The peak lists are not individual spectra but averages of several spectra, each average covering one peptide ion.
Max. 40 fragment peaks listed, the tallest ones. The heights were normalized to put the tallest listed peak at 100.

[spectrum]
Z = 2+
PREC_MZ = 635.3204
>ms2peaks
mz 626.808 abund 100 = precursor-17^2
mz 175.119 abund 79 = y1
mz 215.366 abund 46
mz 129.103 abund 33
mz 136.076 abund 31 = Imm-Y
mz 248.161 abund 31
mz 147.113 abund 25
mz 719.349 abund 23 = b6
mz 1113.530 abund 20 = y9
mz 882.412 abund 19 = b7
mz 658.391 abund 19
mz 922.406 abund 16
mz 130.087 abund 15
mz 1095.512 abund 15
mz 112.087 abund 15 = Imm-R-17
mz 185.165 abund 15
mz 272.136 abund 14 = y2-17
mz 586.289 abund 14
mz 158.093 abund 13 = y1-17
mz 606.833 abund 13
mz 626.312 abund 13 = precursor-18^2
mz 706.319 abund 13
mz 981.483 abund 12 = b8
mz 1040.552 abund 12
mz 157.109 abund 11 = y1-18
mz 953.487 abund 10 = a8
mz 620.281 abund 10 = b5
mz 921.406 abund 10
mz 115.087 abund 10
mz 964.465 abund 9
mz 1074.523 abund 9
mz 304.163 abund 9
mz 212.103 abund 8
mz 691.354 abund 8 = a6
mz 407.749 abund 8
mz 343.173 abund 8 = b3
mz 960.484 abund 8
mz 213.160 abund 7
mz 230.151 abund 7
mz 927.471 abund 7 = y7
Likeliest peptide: RGENYVYVNR (confidence 99%)
Modified residues: none
Chemical formula: C55H84N18O17
Calculated mass: 1268.6262 Da
Explained intensity: 53%
Protein match: Uncharacterized protein YgaC (ygaC, P0AD53)
Location: 31-40
Protein's organism: Escherichia coli
Residues the ladder does not order: G2-E3, N4-Y5

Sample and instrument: Derived from Escherichia coli. Dissociation method: HCD.